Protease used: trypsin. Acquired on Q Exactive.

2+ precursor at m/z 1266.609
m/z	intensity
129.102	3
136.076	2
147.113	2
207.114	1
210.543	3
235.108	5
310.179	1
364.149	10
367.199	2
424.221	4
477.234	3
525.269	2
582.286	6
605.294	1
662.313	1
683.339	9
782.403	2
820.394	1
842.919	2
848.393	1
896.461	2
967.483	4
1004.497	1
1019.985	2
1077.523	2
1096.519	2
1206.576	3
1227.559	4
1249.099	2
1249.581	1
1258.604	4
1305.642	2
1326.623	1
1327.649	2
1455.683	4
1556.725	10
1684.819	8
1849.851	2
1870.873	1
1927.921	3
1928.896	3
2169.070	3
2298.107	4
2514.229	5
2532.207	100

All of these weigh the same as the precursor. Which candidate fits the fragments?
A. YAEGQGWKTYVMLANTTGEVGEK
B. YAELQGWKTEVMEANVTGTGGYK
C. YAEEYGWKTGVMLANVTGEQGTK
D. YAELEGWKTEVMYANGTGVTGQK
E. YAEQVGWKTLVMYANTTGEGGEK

Option: B; peptide: YAELQGWKTEVMEANVTGTGGYK. Matched b and y ions by option: 6 for A, 32 for B, 6 for C, 6 for D and 5 for E.

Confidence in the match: 99%
Fragment assignments:
- y1+, 147.113
- y2+, 310.179
- y3+, 367.199
- y4+, 424.221
- y5+, 525.269
- y6+, 582.286
- y7+, 683.339
- y8+, 782.403
- y9+, 896.461
- y10+, 967.483
- y11+, 1096.519
- y12+, 1227.559
- y13+, 1326.623
- y14+, 1455.683
- y15+, 1556.725
- y16+, 1684.819
- y16++, 842.919
- y17+, 1870.873
- y18+, 1927.921
- y20+, 2169.070
- y21+, 2298.107
- b2+, 235.108
- b3+, 364.149
- b4+, 477.234
- b5+, 605.294
- b6+, 662.313
- b7+, 848.393
- b9+, 1077.523
- b10+, 1206.576
- b11+, 1305.642
- b16+, 1849.851
- b18++, 1004.497
- y1-H2O+, 129.102
- y19-NH3++, 1019.985
- a2+, 207.114
- a7+, 820.394
- parent+, 2532.207
- imm(Y), 136.076